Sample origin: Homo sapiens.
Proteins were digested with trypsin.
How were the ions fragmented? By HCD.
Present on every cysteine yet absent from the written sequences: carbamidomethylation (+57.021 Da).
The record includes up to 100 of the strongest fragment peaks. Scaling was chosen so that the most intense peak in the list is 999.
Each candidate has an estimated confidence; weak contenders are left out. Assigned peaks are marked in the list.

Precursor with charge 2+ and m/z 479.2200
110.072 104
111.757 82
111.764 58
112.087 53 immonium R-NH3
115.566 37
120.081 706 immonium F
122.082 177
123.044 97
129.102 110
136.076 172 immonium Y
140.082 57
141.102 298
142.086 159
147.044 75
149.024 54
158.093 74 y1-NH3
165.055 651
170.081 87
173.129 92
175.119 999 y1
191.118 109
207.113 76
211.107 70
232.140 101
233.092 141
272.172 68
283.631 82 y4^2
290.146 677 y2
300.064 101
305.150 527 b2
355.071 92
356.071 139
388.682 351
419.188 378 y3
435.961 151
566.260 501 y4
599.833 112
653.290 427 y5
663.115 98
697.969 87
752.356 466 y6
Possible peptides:
  [+42.0106]-YVSFEDR (prob. 0.99)
Intensity explained: 57%; Protein's organism: Homo sapiens; Observed mass: 956.425 Da; Order not fixed by the main ion series: none